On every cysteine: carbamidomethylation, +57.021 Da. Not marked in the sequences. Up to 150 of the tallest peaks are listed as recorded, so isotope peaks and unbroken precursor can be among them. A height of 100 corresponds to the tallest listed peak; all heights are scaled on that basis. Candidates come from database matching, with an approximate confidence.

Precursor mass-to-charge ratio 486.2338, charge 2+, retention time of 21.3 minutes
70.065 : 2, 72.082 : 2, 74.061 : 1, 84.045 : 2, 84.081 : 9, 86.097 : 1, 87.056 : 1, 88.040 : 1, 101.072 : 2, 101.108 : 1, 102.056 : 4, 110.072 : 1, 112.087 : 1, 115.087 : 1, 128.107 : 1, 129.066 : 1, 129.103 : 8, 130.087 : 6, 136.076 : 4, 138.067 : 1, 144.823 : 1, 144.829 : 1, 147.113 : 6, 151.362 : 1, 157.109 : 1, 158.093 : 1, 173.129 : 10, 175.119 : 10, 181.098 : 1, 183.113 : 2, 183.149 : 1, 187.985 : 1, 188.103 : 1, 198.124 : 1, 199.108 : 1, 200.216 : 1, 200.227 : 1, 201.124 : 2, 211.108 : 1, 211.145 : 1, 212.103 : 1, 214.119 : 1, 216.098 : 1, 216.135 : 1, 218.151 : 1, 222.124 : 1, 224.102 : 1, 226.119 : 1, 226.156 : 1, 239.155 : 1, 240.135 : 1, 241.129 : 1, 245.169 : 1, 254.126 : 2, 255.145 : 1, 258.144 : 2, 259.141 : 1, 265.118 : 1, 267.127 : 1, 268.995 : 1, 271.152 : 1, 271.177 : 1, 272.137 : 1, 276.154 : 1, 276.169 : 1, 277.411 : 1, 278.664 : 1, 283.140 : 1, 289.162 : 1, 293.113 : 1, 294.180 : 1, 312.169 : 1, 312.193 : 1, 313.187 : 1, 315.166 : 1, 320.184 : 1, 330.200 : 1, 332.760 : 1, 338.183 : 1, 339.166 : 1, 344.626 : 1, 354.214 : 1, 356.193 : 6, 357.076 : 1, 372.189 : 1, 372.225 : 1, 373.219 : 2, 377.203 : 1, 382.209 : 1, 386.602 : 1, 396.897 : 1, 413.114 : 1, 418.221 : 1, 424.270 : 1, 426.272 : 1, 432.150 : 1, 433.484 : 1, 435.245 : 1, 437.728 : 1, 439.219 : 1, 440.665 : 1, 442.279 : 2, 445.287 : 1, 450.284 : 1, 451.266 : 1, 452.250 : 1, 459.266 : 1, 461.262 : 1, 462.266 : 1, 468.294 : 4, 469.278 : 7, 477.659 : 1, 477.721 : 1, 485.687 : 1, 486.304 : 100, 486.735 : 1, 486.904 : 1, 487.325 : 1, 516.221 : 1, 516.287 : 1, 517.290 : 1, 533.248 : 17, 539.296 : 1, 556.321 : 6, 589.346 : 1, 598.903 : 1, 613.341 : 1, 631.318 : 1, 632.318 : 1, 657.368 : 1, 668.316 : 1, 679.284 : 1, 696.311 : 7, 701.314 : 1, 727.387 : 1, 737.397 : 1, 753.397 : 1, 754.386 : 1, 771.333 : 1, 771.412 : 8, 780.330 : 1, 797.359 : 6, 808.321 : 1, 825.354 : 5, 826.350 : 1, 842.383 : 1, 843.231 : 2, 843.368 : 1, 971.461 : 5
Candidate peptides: {"NRFDYEK": "very strong, 98%"}
Mods: none
Calculated mass: 970.4508 Da
Precursor mass error: +2.3 ppm
Share of listed intensity explained: 30%
Cleavages seen: 5 of 6
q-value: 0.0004
Protein match: 4-alpha-glucanotransferase (FUT82_07830, A0A0B7GU09)
Identified fragments:
m/z 84.045: imm(E-H2O)
m/z 84.081: imm(K-NH3)
m/z 87.056: a1
m/z 88.040: imm(D)
m/z 101.108: imm(K)
m/z 102.056: imm(E)
m/z 112.087: imm(R-NH3)
m/z 129.103: y1-H2O
m/z 130.087: y1-NH3
m/z 136.076: imm(Y)
m/z 147.113: y1
m/z 254.126: b2-NH3
m/z 258.144: y2-H2O
m/z 267.127: b4^2
m/z 271.152: b2
m/z 276.154: y2
m/z 418.221: b3
m/z 439.219: y3
m/z 477.721: parent-NH3^2
m/z 516.221: b4-NH3
m/z 533.248: b4
m/z 668.316: a5
m/z 679.284: b5-NH3
m/z 696.311: b5
m/z 701.314: y5
m/z 797.359: a6
m/z 808.321: b6-NH3
m/z 825.354: b6
m/z 826.350: b6 isotope
m/z 971.461: parent
Probable second peptide in the scan: TVNTPQGVR [z=2] - y1 175.119, b2 201.124, b3 315.166, y4 459.266, y5 556.321, y6 657.368, y7 771.412

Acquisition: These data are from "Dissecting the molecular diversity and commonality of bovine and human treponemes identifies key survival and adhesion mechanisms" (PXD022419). Experimental condition: organism: Treponema phagedenis; material: cell pellet. The sample was digested using trypsin. Mass spectrometer: Q Exactive.